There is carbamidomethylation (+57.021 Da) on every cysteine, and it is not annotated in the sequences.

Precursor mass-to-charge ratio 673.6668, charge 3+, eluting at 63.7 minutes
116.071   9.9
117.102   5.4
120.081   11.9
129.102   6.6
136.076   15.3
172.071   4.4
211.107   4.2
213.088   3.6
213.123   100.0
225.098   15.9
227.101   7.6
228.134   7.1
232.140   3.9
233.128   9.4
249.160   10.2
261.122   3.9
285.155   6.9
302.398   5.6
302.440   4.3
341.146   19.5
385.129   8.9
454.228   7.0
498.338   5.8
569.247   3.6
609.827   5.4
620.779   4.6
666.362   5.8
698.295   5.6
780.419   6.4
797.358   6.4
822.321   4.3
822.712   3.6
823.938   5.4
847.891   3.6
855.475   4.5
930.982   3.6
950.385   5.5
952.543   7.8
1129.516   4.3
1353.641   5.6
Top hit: SHCIAEVEKDAIPENLPP
Estimated confidence: confident, 99%
Molecular formula: C87H139N23O30S; Explained intensity: 56%; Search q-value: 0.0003; Observed mass: 2017.979 Da; Residues whose order the peaks leave open: S1-H2, I4-A5, E8-A11, P13-L16
Annotated peaks: y1 (116.071) | y2 (213.123) | b2 (225.098) | int PE (227.101) | int NL (228.134) | int PEN (341.146) | b3 (385.129) | int IPEN (454.228) | b5 (569.247) | b11 2+ (620.779) | b6 (698.295) | b7 (797.358) | b12 (1353.641)

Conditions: Organism(s): Homo sapiens. Sample details: material: synovial fluid; clinical group: knee osteoarthritis. Proteolysis was carried out with trypsin. Precursors were fragmented using HCD; instrument: Q Exactive HF-X.